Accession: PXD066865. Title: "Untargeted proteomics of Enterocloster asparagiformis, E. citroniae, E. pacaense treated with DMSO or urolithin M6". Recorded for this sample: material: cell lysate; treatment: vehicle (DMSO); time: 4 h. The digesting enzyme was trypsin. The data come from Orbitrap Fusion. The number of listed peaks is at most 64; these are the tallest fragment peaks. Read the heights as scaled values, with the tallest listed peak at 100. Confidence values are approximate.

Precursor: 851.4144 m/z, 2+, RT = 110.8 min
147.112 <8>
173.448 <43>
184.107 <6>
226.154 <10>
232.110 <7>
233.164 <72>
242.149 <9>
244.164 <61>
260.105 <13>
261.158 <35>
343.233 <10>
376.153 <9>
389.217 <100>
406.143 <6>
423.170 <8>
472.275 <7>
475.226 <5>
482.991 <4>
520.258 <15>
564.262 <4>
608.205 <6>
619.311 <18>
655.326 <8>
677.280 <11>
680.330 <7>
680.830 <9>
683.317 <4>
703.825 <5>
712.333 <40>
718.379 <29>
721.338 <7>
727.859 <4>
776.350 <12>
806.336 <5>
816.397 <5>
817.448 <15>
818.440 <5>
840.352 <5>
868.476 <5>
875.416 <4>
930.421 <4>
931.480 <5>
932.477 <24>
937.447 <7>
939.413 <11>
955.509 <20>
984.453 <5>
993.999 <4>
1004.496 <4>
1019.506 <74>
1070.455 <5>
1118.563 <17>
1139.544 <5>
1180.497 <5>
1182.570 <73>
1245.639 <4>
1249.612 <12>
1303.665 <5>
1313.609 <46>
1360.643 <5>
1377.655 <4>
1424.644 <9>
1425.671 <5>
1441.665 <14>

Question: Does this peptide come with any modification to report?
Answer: Yes. Mods: oxidation on M10.

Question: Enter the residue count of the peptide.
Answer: 14 amino acid residues.

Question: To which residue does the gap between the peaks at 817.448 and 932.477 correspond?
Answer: The gap amounts to 115.029; the matching residue is aspartate (D) at residue mass 115.027.

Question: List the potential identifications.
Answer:
1) FIQMYSDVVM(ox)EVPK (very strong)

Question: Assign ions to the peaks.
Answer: y1 at 147.112, y2 at 244.164, y3 at 343.233, y4 at 472.275, y5 at 619.311, y6 at 718.379, y7 at 817.448, y8 at 932.477, y9 at 1019.506, y10 at 1182.570, y11 at 1313.609, y12 at 1441.665, y12^2 at 721.338, b2 at 261.158, b3 at 389.217, b4 at 520.258, b5 at 683.317, b8 at 984.453, y2-H2O at 226.154, y8-CH4SO at 868.476, y9-CH4SO at 955.509, y10-CH4SO at 1118.563, y11-CH4SO at 1249.612, y12-NH3 at 1424.644, y12-H2O^2 at 712.333, a2 at 233.164, a5 at 655.326, int. QM-CO at 232.110, int. IQ at 242.149, int. QM at 260.105, int. VM(ox)E at 376.153, int. QMY at 423.170

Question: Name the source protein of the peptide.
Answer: Pyruvate, phosphate dikinase (ppdK, A0A3E2VQK9, Enterocloster citroniae), residues 136 to 149; number of other genes with the same peptide: 2.

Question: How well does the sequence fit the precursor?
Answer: Against the calculated m/z of 851.4150, the error is -0.7 ppm.